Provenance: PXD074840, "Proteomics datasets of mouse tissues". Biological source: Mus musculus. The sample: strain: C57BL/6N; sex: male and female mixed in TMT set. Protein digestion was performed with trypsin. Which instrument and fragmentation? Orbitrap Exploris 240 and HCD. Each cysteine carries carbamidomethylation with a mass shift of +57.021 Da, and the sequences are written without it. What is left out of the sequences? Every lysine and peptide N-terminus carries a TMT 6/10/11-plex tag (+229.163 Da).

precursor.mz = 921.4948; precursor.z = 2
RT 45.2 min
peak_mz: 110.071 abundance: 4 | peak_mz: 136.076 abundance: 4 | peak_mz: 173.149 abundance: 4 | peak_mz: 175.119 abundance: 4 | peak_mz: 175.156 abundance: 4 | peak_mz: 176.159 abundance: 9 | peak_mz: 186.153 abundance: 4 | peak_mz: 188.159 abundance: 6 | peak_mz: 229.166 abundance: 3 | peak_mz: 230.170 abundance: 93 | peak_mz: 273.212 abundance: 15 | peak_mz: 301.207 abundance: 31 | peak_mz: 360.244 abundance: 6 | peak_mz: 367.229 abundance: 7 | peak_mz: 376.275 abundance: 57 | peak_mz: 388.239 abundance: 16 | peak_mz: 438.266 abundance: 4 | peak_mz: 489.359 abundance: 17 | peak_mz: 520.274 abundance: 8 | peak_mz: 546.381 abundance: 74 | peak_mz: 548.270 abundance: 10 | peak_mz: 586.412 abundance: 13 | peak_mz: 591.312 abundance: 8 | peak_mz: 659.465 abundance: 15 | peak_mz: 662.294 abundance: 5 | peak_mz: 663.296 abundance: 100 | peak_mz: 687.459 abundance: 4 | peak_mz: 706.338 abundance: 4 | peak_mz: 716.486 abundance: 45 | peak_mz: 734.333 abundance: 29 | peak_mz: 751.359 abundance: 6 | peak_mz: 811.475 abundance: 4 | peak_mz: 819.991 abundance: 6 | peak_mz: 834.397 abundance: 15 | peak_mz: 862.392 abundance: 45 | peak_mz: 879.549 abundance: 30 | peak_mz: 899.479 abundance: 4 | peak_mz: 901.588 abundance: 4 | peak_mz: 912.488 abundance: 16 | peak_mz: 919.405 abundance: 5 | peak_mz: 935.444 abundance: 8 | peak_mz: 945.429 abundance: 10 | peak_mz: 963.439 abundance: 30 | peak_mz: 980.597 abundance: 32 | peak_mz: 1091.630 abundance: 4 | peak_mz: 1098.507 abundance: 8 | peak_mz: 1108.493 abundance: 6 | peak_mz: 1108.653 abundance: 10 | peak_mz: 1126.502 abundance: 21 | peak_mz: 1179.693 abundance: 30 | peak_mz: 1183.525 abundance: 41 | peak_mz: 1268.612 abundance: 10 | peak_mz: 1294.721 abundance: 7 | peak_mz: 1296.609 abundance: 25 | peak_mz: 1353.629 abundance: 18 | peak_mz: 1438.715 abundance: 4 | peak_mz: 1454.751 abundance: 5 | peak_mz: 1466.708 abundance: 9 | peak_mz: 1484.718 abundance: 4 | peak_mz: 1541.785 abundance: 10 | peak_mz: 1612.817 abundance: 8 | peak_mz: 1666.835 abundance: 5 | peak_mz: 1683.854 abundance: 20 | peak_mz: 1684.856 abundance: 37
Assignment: ASCDAQTYGIGLK - very high, 99%
Modifications: only the fixed ones
Calculated mass: 1840.9759 Da
Intensity explained: 84%
Protein match: Electron transfer flavoprotein-ubiquinone oxidoreductase, mitochondrial (Etfdh, Q921G7)
Organism: Mus musculus
Stretches of unproven order: none
Assigned peaks: 136.076 = Imm-Y, 230.170 = cleaved tag, 273.212 = a1, 301.207 = b1, 360.244 = a2, 376.275 = y1, 388.239 = b2, 489.359 = y2, 520.274 = a3, 546.381 = y3, 548.270 = b3, 659.465 = y4, 663.296 = b4, 706.338 = a5, 716.486 = y5, 734.333 = b5, 834.397 = a6, 862.392 = b6, 879.549 = y6, 912.488 = parent-18^2, 935.444 = a7, 945.429 = b7-18, 963.439 = b7, 980.597 = y7, 1091.630 = y8-17, 1098.507 = a8, 1108.493 = b8-18, 1108.653 = y8, 1126.502 = b8, 1179.693 = y9, 1183.525 = b9, 1268.612 = a10, 1294.721 = y10, 1296.609 = b10, 1353.629 = b11, 1438.715 = a12, 1454.751 = y11, 1466.708 = b12, 1541.785 = y12